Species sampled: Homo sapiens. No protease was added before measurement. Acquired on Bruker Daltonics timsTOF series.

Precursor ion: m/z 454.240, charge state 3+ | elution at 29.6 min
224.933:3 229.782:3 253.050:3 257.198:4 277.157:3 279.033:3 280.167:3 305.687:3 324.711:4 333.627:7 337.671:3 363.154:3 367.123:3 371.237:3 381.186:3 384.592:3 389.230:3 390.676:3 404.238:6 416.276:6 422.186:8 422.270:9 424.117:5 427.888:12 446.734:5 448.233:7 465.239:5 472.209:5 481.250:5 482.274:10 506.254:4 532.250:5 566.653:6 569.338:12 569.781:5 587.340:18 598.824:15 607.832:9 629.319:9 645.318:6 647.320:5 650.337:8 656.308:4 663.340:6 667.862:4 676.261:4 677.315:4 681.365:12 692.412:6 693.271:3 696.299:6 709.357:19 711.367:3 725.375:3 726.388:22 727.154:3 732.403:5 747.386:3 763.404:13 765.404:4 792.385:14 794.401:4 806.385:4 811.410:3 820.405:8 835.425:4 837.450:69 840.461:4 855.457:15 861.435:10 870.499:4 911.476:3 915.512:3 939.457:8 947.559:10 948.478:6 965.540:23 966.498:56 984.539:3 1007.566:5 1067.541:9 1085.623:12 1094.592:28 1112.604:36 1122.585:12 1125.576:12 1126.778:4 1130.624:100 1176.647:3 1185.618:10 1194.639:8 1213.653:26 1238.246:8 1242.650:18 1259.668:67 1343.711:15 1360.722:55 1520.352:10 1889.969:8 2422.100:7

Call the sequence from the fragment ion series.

At charge 3+, a precursor m/z of 454.240 gives a neutral mass of 1359.698 Da.

y ladder, read from the C-terminal end, beginning with water plus a proton (19.018):
y? 422.270: +403.252 = a gap of unknown composition
y? 569.338: +147.068 = F
y? 732.403: +163.065 = Y
y? 861.435: +129.032 = E
y? 1130.624: +269.189 = possibly L/I + R
y? 1259.668: +129.044 = E
Beyond the last y ion, up to the whole peptide (MH+): 101.04 = T

b-ion ladder, read starting at the N-terminus, from a single proton (1.007):
b? 629.319: +628.312 = a gap of unknown composition
b? 792.385: +163.066 = Y
b? 939.457: +147.072 = F
b? 1067.541: +128.084 = K
Mass difference, last b ion to MH+ minus H2O: 275.15 = possibly F + K

What the steps support is TE<269.189>EYFK<275.15>; they leave the rest open.

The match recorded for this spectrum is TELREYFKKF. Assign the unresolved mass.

LR accounts for the 269.189 gap (calc. 269.185).
KF accounts for the 275.15 gap (calc. 275.163).
Its calculated mass is 1359.719 Da, and the precursor gives 1359.698.

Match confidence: confident, 99%
Peak assignments:
y2-NH3	277.157
y3	422.270
precursor-H2O^3	448.233
b4-H2O	482.274
y4	569.338
b5	629.319
y5	732.403
b6	792.385
y6	861.435
b7	939.457
b8	1067.541
y8-H2O	1112.604
y8	1130.624
y9-NH3	1242.650
y9	1259.668
precursor	1360.722